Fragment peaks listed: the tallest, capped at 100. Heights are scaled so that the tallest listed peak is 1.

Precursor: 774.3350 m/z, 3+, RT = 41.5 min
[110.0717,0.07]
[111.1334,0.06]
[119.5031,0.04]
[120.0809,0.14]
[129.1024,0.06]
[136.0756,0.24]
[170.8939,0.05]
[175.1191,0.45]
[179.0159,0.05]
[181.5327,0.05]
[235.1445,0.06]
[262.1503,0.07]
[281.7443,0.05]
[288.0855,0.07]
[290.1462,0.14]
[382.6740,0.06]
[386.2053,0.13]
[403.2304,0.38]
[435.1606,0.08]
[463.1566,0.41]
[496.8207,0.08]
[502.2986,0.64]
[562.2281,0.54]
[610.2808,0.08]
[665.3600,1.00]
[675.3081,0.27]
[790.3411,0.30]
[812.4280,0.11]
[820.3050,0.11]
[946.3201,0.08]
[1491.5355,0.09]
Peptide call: [Acetyl]-DGEHVIDQGDDGDNFYVIDR
Match confidence: 90%
Competing matches: none
Modifications: acetylation on the N-terminus
Molecular formula: C98H141N27O39
Explained intensity: 84%
Protein: cAMP-dependent protein kinase type II-beta regulatory subunit (PRKAR2B, P31323)
Order not shown by the fragments: D1-N14
Ion assignments:
175.1191 → y1+
290.1462 → y2+
403.2304 → y3+
502.2986 → y4+
665.3600 → y5+
812.4280 → y6+
386.2053 → y3-NH3+
463.1566 → b4-H2O+
562.2281 → b5-H2O+
675.3081 → b6-H2O+
790.3411 → b7-H2O+
820.3050 → b15-NH3++
288.0855 → internal GDD
110.0717 → imm(H)
120.0809 → imm(F)
136.0756 → imm(Y)

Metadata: Origin (species): Homo sapiens. Protease for the digest: trypsin. Fragment ions were generated by HCD.